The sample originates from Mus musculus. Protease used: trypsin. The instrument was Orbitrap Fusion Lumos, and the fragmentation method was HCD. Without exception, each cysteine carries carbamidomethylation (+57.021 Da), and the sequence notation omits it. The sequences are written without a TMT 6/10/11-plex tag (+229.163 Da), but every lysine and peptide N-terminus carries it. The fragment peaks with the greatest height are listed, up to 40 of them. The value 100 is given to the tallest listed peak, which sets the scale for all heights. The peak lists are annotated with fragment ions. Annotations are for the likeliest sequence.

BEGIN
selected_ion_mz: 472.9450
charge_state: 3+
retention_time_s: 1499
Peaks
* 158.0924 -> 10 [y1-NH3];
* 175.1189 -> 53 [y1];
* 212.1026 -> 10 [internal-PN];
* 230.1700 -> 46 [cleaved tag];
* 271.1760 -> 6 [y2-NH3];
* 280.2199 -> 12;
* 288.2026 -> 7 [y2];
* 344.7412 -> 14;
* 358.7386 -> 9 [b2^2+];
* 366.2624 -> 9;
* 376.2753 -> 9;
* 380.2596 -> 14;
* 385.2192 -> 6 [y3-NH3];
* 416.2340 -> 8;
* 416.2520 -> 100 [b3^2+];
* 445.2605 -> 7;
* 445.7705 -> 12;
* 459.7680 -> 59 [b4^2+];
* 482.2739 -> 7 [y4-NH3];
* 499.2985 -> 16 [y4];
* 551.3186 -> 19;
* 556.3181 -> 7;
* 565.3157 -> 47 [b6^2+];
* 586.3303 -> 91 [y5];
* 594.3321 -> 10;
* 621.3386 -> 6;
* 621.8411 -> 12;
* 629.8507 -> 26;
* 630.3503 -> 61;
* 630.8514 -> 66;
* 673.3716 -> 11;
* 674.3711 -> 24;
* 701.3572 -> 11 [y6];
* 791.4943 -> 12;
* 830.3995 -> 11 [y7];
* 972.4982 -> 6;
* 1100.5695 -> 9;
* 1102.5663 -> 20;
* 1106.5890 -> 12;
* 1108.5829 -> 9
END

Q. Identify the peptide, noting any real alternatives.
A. KEDSPNLR (confidence 99%)

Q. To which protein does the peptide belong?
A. Glutathione S-transferase omega-1 (Gsto1, O09131), residues 136 to 143.

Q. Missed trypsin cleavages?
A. 1, namely after K1.

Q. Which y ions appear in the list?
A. y1, y2, y4, y5, y6 and y7.

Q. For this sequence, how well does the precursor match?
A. Theory gives m/z 472.9452; the error is then -0.5 ppm.